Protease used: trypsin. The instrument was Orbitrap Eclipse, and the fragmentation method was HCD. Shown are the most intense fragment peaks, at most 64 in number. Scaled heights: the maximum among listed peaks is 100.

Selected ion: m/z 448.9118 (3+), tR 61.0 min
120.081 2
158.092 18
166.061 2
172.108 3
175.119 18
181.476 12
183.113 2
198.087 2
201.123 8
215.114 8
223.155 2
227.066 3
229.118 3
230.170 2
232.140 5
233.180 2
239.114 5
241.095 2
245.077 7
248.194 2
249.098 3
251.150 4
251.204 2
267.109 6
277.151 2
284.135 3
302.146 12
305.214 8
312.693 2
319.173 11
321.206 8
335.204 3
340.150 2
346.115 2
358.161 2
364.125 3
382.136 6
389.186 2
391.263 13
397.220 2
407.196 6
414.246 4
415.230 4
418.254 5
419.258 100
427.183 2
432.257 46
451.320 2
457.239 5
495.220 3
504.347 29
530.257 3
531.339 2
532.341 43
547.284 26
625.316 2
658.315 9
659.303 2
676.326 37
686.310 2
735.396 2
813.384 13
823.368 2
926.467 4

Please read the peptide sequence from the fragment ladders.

With a charge of 3+, the precursor at m/z 448.9118 amounts to 1343.714 Da as a neutral molecule.

y series (read from the C-terminus; start 19.018, water plus a proton):
y1 175.119: +156.101 = R
y2 232.140: +57.021 = G
y3 319.173: +87.033 = S
y4 432.257: +113.084 = L/I
y5 547.284: +115.027 = D
y6 676.326: +129.042 = E
y7 813.384: +137.058 = H
y8 926.467: +113.083 = L/I
Last y ion to whole peptide (MH+): 418.25 = N with the terminal +304.21

From a start of one proton (1.007), the b ions read from the N-terminal end:
b1 419.258: +418.251 = N with the terminal +304.21
b2 532.341: +113.083 = L/I

The peptide matched here is (tmtpro)-NLHEDLSGR; its mass is calculated as 1343.712 Da. The mass differences alone cannot distinguish L from I.

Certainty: 99%
Peak assignments:
158.092 y1-NH3
175.119 y1
183.113 internal LS-H2O
201.123 internal LS
215.114 y2-NH3
223.155 internal LH-CO
227.066 internal ED-H2O
229.118 internal DL
232.140 y2
239.114 internal HE-CO
245.077 internal ED
249.098 internal HE-H2O
251.150 internal LH
267.109 internal HE
302.146 y3-NH3
305.214 whole tag
319.173 y3
335.204 b3++
340.150 internal EDL-H2O
358.161 internal EDL
364.125 internal HED-H2O
382.136 internal HED
391.263 a1
407.196 y7++
414.246 y4-H2O
415.230 y4-NH3
419.258 b1
432.257 y4
457.239 b5++
495.220 internal LHED
504.347 a2
530.257 y5-NH3
532.341 b2
547.284 y5
658.315 y6-H2O
659.303 y6-NH3
676.326 y6
813.384 y7
926.467 y8